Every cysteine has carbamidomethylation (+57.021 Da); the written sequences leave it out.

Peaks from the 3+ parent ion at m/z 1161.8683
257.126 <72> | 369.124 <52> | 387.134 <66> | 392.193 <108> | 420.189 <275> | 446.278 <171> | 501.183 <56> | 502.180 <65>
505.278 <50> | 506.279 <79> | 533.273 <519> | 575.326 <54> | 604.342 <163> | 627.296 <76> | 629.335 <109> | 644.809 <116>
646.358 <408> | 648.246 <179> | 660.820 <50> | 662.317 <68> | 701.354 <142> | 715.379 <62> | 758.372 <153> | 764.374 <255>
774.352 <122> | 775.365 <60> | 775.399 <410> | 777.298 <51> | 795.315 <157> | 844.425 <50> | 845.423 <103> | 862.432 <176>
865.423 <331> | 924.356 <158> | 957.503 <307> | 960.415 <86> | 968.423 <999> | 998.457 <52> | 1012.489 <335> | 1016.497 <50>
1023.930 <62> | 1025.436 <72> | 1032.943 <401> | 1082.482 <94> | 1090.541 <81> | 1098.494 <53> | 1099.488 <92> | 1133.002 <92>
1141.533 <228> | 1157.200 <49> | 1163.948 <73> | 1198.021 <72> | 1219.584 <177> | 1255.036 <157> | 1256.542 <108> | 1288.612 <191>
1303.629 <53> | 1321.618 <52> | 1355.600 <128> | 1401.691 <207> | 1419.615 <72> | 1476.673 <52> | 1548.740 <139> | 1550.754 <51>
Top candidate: AANYLIESLDETVEPCEDFYNFVCGTWIK
Confidence: firm
Formula: C157H227N35O51S2 | Precursor error: +4.1 ppm | Cleavages seen: 16 of 28 | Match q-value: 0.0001 | Precursor neutral mass: 3482.583 Da
Matched peaks: b3 = 257.126, int(EPC-H2O) = 369.124, int(EPC) = 387.134, a4 = 392.193, b4 = 420.189, y3 = 446.278, a5 = 505.278, b5 = 533.273, y5 = 604.342, b6-NH3 = 629.335, b6 = 646.358, b7-NH3 = 758.372, y6 = 764.374, y12 2+ = 775.365, b7 = 775.399, b8-H2O = 844.425, b8 = 862.432, b9-H2O = 957.503, y15 2+ = 968.423, y16-H2O 2+ = 1023.930, y16 2+ = 1032.943, y17 2+ = 1082.482, b10 = 1090.541, y18 2+ = 1133.002, b11 = 1219.584, y20 2+ = 1255.036, b13-H2O = 1401.691, y23 2+ = 1419.615, b14 = 1548.740

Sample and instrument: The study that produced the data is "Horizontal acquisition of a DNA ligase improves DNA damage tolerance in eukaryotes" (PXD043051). The analysed material came from Adineta vaga. Protease used: trypsin. The mass spectrometer used for acquisition was timsTOF Pro.